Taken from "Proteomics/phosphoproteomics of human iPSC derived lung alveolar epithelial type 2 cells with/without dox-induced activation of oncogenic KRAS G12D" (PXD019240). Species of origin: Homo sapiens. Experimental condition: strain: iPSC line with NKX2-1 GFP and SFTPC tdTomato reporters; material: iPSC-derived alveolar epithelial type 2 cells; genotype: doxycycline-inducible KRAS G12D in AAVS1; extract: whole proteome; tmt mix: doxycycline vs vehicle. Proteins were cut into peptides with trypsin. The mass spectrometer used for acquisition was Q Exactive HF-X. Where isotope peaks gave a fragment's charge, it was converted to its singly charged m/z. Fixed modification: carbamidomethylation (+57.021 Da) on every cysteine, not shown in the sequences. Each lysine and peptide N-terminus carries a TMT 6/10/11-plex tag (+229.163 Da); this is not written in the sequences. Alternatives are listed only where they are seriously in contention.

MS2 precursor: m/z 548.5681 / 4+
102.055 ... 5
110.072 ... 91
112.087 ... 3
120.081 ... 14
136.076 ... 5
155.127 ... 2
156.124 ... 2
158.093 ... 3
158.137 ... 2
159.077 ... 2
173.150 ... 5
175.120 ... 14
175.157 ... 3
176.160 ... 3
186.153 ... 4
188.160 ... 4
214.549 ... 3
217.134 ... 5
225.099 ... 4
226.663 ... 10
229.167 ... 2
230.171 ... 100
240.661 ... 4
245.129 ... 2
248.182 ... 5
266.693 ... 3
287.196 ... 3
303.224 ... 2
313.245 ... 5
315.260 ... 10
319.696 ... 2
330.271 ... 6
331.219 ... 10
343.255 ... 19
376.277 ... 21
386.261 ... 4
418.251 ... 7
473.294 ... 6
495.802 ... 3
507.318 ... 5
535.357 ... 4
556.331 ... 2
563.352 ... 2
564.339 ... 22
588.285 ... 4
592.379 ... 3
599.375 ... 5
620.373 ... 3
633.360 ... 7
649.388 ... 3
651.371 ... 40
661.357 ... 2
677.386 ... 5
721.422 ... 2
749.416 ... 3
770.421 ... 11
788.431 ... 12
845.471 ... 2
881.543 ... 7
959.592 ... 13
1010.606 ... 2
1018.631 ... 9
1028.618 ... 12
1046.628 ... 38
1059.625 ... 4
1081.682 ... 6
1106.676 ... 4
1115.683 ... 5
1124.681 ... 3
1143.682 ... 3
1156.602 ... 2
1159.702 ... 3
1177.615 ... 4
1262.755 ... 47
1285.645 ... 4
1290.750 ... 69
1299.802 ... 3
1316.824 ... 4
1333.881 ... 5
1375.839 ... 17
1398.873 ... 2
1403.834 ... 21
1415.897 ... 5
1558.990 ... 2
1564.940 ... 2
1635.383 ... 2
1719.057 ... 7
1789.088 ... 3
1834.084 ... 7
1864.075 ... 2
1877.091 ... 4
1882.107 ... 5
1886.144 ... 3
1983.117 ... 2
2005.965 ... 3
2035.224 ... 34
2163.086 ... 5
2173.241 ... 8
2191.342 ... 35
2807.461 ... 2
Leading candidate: TSPSKSPFLHSGMK (0.99)
Formula: C90[13C]12H166N21[15N]3O26S; Matched intensity: 62%; Bonds covered: 11 of 13; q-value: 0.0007; From protein: AT-rich interactive domain-containing protein 1A (ARID1A, O14497); Residues: 1599-1612; Species: Homo sapiens; Measured neutral mass: 2190.243 Da
Interpreted peaks:
376.277	y1
507.318	y2
564.339	y3
651.371	y4
788.431	y5
331.219	b1
418.251	b2
959.592	b5
1046.628	b6
1143.682	b7
1290.750	b8
1403.834	b9
633.360	y4-H2O
770.421	y5-H2O
1028.618	b6-H2O
303.224	a1
1018.631	a6
1115.683	a7
1262.755	a8
1375.839	a9
217.134	internal PF-CO
225.099	internal HS
245.129	internal PF
110.072	imm(H)
120.081	imm(F)
230.171	whole tag